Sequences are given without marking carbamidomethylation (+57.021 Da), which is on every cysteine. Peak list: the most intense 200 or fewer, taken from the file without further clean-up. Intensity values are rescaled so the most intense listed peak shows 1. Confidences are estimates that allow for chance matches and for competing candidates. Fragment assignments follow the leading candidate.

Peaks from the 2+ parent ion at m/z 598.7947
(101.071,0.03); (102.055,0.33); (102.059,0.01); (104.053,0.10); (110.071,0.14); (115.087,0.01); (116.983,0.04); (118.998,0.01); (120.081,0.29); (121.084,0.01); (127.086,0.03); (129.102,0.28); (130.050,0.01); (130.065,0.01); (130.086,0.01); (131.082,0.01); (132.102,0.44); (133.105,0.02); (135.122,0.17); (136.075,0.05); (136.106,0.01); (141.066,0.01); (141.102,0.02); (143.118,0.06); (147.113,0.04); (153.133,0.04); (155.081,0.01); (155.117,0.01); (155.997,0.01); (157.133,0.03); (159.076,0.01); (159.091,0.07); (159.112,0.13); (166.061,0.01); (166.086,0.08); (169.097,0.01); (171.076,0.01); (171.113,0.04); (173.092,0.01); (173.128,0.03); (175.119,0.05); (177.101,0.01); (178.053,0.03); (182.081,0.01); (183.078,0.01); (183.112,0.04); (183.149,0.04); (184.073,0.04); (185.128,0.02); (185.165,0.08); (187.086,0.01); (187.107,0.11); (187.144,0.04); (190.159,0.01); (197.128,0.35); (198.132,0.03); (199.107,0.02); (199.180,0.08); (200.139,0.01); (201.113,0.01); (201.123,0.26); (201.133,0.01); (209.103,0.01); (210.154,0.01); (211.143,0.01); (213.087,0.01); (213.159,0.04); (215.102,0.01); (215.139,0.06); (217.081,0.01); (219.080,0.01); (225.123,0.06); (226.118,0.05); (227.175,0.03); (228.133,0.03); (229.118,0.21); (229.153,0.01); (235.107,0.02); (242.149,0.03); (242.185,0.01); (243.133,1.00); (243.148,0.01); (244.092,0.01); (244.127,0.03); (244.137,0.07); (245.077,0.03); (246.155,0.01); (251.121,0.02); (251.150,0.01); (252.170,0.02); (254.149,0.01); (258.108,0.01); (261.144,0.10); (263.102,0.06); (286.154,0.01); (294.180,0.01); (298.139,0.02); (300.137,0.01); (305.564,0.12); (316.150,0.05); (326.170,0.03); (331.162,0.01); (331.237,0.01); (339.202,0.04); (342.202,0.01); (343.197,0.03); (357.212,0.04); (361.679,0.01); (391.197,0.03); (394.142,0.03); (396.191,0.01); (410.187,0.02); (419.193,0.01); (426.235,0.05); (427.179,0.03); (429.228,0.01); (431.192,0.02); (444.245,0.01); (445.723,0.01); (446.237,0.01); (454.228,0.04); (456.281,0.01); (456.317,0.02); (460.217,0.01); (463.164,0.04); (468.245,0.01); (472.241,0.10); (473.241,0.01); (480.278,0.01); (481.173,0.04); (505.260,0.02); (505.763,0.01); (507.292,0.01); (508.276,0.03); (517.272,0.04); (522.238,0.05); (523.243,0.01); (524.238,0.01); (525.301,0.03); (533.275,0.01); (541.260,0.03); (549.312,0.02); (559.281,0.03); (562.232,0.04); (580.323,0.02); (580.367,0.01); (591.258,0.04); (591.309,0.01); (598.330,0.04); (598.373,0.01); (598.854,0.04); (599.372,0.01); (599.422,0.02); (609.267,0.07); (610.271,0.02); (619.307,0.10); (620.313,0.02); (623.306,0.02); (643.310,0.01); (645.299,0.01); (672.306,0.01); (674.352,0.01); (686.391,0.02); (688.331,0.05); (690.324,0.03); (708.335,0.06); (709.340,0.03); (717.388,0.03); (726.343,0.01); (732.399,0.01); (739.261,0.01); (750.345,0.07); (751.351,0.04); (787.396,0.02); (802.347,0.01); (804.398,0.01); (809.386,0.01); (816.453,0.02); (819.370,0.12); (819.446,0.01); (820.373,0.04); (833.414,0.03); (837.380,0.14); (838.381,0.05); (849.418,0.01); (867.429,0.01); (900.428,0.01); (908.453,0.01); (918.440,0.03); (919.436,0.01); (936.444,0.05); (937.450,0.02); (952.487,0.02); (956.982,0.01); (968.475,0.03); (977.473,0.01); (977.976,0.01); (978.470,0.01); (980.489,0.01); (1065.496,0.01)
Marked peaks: 132.102 is y(1) +L; 261.144 is y(2) +E; 968.475 is y(8); 229.118 is b(2) +DL; 357.212 is b(3) +K; 472.241 is b(4) +D; 619.307 is b(5) +F; 750.345 is b(6) +M; 837.380 is b(7) +S; 419.193 is b(7)++; 936.444 is b(8) +V; 1065.496 is b(9) +E; 243.133 is y(2)-H2O; 342.202 is y(3)-H2O; 339.202 is b(3)-H2O; 454.228 is b(4)-H2O; 819.370 is b(7)-H2O; 410.187 is b(7)-H2O++; 918.440 is b(8)-H2O; 460.217 is b(8)-NH3++; 524.238 is b(9)-H2O++; 201.123 is a(2); 444.245 is a(4); 591.309 is a(5); 809.386 is a(7); 908.453 is a(8); 159.112 is int SV-CO; 169.097 is int SV-H2O; 187.107 is int SV; 219.080 is int MS; 235.107 is int DF-CO; 242.185 is int LK; 244.127 is int KD; 263.102 is int DF; 298.139 is int SVE-H2O; 316.150 is int SVE; 391.197 is int KDF; 394.142 is int DFM; 481.173 is int DFMS; 522.238 is int KDFM; 102.055 is imm. E; 104.053 is imm. M; 120.081 is imm. F; 121.084 is imm. F iso1; 133.105 is y(1) iso1; 473.241 is b(4) iso1; 523.243 is int KDFM iso1; 620.313 is b(5) iso1; 751.351 is b(6) iso1; 820.373 is b(7)-H2O iso1; 838.381 is b(7) iso1; 919.436 is b(8)-H2O iso1; 937.450 is b(8) iso1
Top candidate: DLKDFMSVEL
Confidence in the match: 0.99
Elemental formula: C53H85N11O18S
Monoisotopic mass: 1195.5795 Da
Precursor error: -3.9 ppm
Intensity explained: 50%
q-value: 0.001
Organism: Mus musculus
Order not shown by the fragments: D1-L2

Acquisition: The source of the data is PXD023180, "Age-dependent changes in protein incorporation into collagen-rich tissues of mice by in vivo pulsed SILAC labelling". This sample is of Mus musculus origin. Sample details: treatment: pulsed SILAC heavy lysine diet. Protease used: trypsin. The fragments were produced by HCD.